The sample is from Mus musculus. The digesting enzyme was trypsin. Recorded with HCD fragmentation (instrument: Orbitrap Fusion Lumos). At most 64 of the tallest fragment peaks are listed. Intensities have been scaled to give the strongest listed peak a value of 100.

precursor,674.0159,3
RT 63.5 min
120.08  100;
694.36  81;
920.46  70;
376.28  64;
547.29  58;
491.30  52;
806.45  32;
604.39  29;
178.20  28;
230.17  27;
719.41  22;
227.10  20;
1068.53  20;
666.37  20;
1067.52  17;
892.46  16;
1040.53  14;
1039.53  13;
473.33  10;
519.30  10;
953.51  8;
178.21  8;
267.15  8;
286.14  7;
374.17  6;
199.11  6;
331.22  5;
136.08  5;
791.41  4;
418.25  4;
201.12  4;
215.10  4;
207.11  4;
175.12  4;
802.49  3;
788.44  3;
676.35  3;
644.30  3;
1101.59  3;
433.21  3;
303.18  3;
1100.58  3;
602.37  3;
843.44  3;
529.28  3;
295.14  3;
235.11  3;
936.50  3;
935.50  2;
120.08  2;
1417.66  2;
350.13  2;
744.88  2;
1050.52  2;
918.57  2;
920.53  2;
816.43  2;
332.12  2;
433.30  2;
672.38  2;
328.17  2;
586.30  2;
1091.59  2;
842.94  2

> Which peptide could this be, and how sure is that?
1) [+229.1629]-TSEFPEFFSDLDK[+229.1629] [almost certain, 99%]

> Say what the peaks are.
120.08,F immonium
199.11,int(PE-CO)
207.11,int(FS-CO)
227.10,int(PE)
230.17,tag ion
235.11,int(FS)
267.15,int(FF-CO)
295.14,int(FF)
331.22,b1
332.12,int(FSD-H2O)
350.13,int(FSD)
374.17,int(EFP)
376.28,y1
418.25,b2
491.30,y2
519.30,a3
529.28,b3-H2O
547.29,b3
604.39,y3
666.37,a4
676.35,b4-H2O
694.36,b4
719.41,y4
788.44,y5-H2O
791.41,b5
806.45,y5
892.46,a6
920.46,b6
935.50,y6-H2O
936.50,y6-H2O isotope
953.51,y6
1039.53,a7
1040.53,a7 isotope
1067.52,b7
1068.53,b7 isotope
1100.58,y7
1101.59,y7 isotope

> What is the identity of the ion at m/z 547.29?
At m/z 547.29 the ion is b3, which denotes the first 3 residues (TSE), charge 1+.

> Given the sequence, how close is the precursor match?
Referenced to the computed m/z of 674.0154, the error is +0.8 ppm.

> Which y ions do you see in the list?
y1, y2, y3, y4, y5, y6 and y7.